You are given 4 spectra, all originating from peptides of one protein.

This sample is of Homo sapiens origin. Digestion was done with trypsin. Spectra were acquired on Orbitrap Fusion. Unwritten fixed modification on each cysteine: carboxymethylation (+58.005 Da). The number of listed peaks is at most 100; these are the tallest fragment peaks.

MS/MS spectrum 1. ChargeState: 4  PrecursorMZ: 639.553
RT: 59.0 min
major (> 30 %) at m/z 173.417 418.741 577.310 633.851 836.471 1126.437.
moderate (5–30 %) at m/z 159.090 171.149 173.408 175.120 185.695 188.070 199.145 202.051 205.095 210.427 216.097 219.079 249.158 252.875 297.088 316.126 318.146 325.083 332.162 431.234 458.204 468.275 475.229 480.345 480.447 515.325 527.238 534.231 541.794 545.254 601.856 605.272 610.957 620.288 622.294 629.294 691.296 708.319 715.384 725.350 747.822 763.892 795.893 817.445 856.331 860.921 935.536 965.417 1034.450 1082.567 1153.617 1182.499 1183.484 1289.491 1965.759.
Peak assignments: {"171.149": "VV-CO internal", "175.120": "y(1)", "199.145": "VV internal", "219.079": "AM(+15.99) internal", "297.088": "CY-CO internal", "318.146": "AM(+15.99)V internal", "325.083": "CY internal", "332.162": "LAM(+15.99) internal", "418.741": "y(8)^2+", "431.234": "LAM(+15.99)V internal", "468.275": "y(9)^2+", "515.325": "y(5)", "527.238": "b(5)-H2O", "541.794": "y(10)^2+", "545.254": "b(5)", "577.310": "y(11)^2+", "601.856": "y(12)-CH4SO^2+", "633.851": "y(12)^2+", "691.296": "b(6)-NH3", "708.319": "b(6)", "715.384": "y(13)^2+", "763.892": "y(14)-CH4SO^2+", "795.893": "y(14)^2+", "836.471": "y(8)", "935.536": "y(9)", "965.417": "b(8)", "1082.567": "y(10)", "1126.437": "b(9)", "1153.617": "y(11)", "1289.491": "b(10)"}
Hits: {"KSVDDYQECYLAM(+15.99)VPSHAVVAR": "99%"}

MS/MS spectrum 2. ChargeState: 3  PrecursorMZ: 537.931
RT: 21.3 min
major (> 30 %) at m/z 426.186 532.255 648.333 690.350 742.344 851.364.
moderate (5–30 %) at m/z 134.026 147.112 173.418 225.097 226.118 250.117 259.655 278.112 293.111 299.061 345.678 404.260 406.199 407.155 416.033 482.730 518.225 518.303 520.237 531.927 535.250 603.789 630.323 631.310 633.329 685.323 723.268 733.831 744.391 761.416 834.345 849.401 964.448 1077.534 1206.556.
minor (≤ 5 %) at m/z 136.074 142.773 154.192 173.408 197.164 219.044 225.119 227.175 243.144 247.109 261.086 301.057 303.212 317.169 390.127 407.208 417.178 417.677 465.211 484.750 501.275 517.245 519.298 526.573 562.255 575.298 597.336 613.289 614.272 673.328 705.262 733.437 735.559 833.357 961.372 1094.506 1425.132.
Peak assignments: {"136.074": "imm Y", "147.112": "y(1)", "219.044": "CG internal", "226.118": "b(2)-NH3", "227.175": "LL internal", "243.144": "b(2)", "250.117": "NY-CO internal", "259.655": "y(4)^2+", "278.112": "NY internal", "293.111": "YE internal", "303.212": "y(2)", "317.169": "y(5)^2+", "345.678": "y(6)^2+", "404.260": "y(3)", "407.155": "NYE internal", "417.178": "y(7)-H2O^2+", "417.677": "y(7)-NH3^2+", "426.186": "y(7)^2+", "482.730": "y(8)^2+", "501.275": "y(4)-NH3", "518.225": "b(4)-NH3", "518.303": "y(4)", "520.237": "NYEL internal", "531.927": "p-H2O^3+", "532.255": "p-NH3^3+", "535.250": "b(4)", "603.789": "y(10)^2+", "630.323": "b(5)-H2O", "631.310": "b(5)-NH3", "633.329": "y(5)", "648.333": "b(5)", "673.328": "y(6)-NH3", "685.323": "y(11)^2+", "690.350": "y(6)", "733.831": "y(12)-NH3^2+", "742.344": "y(12)^2+", "744.391": "b(6)-NH3", "761.416": "b(6)", "833.357": "y(7)-H2O", "834.345": "y(7)-NH3", "851.364": "y(7)", "964.448": "y(8)", "1077.534": "y(9)"}
Hits: {"KNYELLCGDNTRK": "99%"}

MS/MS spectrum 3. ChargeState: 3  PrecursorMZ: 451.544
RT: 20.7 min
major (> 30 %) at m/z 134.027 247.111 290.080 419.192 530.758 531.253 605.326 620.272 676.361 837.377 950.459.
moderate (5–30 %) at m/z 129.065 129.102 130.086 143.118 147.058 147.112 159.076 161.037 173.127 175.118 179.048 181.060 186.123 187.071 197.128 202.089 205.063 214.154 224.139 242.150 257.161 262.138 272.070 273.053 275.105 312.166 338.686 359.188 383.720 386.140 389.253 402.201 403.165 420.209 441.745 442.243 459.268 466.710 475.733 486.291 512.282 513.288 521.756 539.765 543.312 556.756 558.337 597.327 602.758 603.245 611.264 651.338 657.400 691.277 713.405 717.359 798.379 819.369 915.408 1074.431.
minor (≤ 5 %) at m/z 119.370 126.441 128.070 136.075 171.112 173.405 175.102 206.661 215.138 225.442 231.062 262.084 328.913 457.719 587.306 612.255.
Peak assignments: {"129.065": "AG internal", "129.102": "y(1)-H2O", "130.086": "y(1)-NH3", "147.112": "y(1)", "159.076": "GT internal", "186.123": "GK internal", "214.154": "QL-CO internal", "242.150": "QL internal", "247.111": "a(2)", "257.161": "AGK internal", "262.084": "CQ-CO internal", "262.138": "y(2)", "275.105": "b(2)", "290.080": "CQ internal", "338.686": "y(7)^2+", "386.140": "b(3)-NH3", "402.201": "y(4)-H2O", "403.165": "b(3)", "419.192": "y(8)^2+", "420.209": "y(4)", "475.733": "y(9)^2+", "530.758": "y(10)-H2O^2+", "531.253": "y(10)-NH3^2+", "539.765": "y(10)^2+", "587.306": "y(6)-H2O", "605.326": "y(6)", "611.264": "y(11)-H2O^2+", "620.272": "y(11)^2+", "676.361": "y(7)", "819.369": "y(8)-H2O", "837.377": "y(8)", "915.408": "b(8)-H2O", "950.459": "y(9)"}
Hits: {"LCQLCAGKGTDK": "99%"}

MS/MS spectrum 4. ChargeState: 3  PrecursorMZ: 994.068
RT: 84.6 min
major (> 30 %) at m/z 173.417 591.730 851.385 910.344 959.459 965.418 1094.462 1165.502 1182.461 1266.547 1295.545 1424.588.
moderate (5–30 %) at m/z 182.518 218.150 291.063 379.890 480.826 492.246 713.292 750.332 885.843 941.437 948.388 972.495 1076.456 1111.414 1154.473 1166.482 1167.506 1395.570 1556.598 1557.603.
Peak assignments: {"218.150": "y(2)", "291.063": "EC internal", "492.246": "y(4)", "591.730": "b(11)^2+", "750.332": "y(6)", "851.385": "y(7)", "910.344": "b(7)", "948.388": "y(8)-NH3", "965.418": "y(8)", "1076.456": "y(9)-H2O", "1094.462": "y(9)", "1111.414": "b(10)", "1165.502": "y(10)", "1182.461": "b(11)", "1266.547": "y(11)", "1295.545": "b(12)", "1395.570": "y(12)", "1424.588": "b(13)", "1556.598": "y(13)", "1557.603": "y(13) isotope"}
Hits: {"CDRWSGFSGGAIECETAENTEECIAK": "99%"}

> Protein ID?
Serotransferrin (TF, Q29443, Bos taurus).

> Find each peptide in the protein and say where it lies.
LCQLCAGKGTDK (188-199), KNYELLCGDNTRK (244-256), KSVDDYQECYLAMVPSHAVVAR (256-277), CDRWSGFSGGAIECETAENTEECIAK (377-402).

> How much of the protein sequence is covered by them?
72 of 704 residues, which is 10%.